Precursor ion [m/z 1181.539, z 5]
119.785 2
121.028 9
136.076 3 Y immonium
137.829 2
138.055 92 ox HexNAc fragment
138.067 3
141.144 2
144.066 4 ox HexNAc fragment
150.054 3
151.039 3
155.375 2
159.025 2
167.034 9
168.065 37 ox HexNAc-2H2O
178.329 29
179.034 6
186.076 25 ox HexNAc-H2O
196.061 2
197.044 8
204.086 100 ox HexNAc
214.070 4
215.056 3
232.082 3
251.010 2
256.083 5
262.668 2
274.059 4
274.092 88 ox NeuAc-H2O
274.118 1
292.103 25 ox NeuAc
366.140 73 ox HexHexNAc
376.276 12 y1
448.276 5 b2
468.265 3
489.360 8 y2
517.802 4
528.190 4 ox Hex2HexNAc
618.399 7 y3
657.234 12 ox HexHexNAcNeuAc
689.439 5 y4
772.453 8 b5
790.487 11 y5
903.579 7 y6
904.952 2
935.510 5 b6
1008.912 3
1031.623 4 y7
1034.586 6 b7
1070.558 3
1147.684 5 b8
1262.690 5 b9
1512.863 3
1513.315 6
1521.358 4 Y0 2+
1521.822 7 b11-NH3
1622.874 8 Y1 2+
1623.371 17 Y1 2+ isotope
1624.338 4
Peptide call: [TMT6plex]-FAPNIYVLDYLN[Glycan:HexNAc5Hex6NeuAc3]ETQQLTAELK[TMT6plex] selected as M+1, probability 90%
Elemental formula: C244[13C]8H399N37[15N]2O120
Explained intensity: 82%
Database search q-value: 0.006
Organism: Bos taurus
Stretches of unproven order: F1-A2, P3-I5, Y10-Q15

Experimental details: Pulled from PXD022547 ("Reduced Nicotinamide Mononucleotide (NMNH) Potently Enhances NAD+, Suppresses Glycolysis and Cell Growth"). Sample organism: Homo sapiens. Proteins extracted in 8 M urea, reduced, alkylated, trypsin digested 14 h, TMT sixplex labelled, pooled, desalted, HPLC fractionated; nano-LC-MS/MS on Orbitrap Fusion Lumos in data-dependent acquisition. Conditions of this sample: material: cultured cells. Enzymatic digestion was performed using trypsin. MS instrument: Orbitrap Fusion Lumos | fragmentation: HCD.